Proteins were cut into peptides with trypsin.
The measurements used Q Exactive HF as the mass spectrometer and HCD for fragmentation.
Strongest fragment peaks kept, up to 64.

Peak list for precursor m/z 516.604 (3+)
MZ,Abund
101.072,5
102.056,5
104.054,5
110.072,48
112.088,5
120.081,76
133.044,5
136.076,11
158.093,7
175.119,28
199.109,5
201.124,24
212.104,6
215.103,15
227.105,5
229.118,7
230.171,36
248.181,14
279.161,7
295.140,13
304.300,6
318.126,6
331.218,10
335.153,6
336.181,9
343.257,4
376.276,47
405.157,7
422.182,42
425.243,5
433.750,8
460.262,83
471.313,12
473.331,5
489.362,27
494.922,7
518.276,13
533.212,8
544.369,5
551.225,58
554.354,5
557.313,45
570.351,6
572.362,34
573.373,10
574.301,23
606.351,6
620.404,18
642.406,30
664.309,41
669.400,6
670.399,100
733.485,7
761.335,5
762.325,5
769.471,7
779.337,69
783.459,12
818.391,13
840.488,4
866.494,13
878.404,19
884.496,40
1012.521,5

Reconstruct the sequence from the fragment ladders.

The neutral mass of the precursor (m/z 516.604, 3+) is 1546.790 Da.

Beginning at water plus a proton (19.018), read the y ions from the C-terminus:
y1 175.119: +156.101 = R
y2 335.153: +160.034 = C(+57.02)
y3 422.182: +87.029 = S
y4 551.225: +129.043 = E
y5 664.309: +113.084 = L/I
y6 779.337: +115.028 = D
y7 878.404: +99.067 = V
What is left from the last y ion to MH+: 669.39 = unidentified residues

b series (read from the N-terminus; start 1.007, a proton):
b1 331.218: +330.211 = T with the terminal +229.16
b2 460.262: +129.044 = E
b3 557.313: +97.051 = P
b4 670.399: +113.086 = L/I
b5 769.471: +99.072 = V
b6 884.496: +115.025 = D

Peptide match [TMT6plex]-TEPLVDLESC[Carbamidomethyl]R; calc. mass 1546.786 Da. The steps do not tell L from I, so the letters chosen there are not shown by the ladders.

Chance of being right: 99%
Fragment annotation: 102.056: immonium E; 112.088: immonium R-NH3; 133.044: immonium C(cam); 158.093: y1-NH3; 175.119: y1; 199.109: internal EP-CO; 201.124: internal DL-CO; 215.103: internal VD; 227.105: internal EP; 229.118: internal DL; 230.171: intact tag; 318.126: y2-NH3; 331.218: b1; 335.153: y2; 405.157: y3-NH3; 422.182: y3; 425.243: internal PLVD; 460.262: b2; 533.212: y4-H2O; 551.225: y4; 557.313: b3; 642.406: a4; 664.309: y5; 670.399: b4; 769.471: b5; 779.337: y6; 878.404: y7; 884.496: b6